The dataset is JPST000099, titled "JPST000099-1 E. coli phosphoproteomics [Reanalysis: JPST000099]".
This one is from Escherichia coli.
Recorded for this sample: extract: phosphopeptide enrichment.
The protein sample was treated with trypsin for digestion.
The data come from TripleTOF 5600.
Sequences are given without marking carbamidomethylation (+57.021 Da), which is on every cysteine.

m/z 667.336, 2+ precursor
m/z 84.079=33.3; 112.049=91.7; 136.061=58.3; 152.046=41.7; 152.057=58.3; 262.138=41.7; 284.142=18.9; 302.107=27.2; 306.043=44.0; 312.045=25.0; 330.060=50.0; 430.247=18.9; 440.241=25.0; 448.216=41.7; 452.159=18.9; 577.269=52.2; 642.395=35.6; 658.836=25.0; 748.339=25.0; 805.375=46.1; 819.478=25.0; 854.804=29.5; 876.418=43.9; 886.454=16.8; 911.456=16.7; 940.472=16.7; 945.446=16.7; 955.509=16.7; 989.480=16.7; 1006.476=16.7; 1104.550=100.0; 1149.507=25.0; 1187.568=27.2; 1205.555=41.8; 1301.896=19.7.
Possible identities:
- KTDLALDEWDK 99%
Modified residues: none
Intensity explained: 27%
Backbone bonds with an ion: 8 of 10
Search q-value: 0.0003
Protein's organism: Escherichia coli
Stretches of unproven order: T2-D3, L6-D7
Identified fragments: 262.138 (y(2)) | 448.216 (y(3)) | 577.269 (y(4)) | 805.375 (y(6)) | 876.418 (y(7)) | 886.454 (b(8)) | 989.480 (y(8)) | 1187.568 (b(10)) | 1205.555 (y(10))